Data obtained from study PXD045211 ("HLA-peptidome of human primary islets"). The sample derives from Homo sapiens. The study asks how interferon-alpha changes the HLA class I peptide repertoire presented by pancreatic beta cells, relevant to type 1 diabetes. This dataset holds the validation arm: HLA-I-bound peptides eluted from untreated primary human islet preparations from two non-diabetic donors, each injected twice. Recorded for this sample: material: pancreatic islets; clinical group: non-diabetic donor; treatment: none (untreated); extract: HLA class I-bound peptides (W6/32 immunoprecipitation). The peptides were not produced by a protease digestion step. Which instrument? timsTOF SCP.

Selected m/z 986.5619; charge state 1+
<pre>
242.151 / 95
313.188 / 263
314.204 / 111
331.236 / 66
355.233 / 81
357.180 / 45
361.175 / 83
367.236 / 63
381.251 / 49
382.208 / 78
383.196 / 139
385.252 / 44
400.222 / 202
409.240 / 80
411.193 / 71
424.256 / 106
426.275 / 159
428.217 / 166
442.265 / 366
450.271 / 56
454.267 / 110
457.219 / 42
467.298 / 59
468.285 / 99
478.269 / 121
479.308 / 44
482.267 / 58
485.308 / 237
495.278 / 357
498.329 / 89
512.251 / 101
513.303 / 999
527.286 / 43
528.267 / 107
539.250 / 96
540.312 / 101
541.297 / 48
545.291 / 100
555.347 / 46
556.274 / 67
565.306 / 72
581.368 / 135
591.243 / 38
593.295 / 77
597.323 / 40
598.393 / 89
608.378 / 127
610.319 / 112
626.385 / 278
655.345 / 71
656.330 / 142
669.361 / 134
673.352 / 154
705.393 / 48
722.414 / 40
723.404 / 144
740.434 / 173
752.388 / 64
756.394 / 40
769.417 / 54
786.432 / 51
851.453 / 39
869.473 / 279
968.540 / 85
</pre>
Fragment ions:
ion	m/z
y3	361.18
y5	545.29
y6	673.35
y7	786.43
b3	314.20
b4	442.27
b5	513.30
b6	626.39
b7	740.43
b8	869.47
y5-H2O	527.29
y5-NH3	528.27
y6-H2O	655.35
y6-NH3	656.33
y7-NH3	769.42
b4-H2O	424.26
b6-H2O	608.38
b7-H2O	722.41
b7-NH3	723.40
b8-H2O	851.45
a5	485.31
a6	598.39
precursor-H2O	968.54
internal LQ	242.15
internal LQA	313.19
internal LLQ	355.23
internal LNE	357.18
internal LLQA	426.28
internal ALNE	428.22
First choice: SLLQALNEV
Assignment confidence: 99%
Modifications: none; Molecular formula: C43H75N11O15; Theoretical neutral mass: 985.5444 Da; Precursor error: +10.4 ppm; Explained intensity: 61%; Protein match: Cytoplasmic dynein 1 heavy chain 1 (DYNC1H1, Q14204); Measured neutral mass: 985.555 Da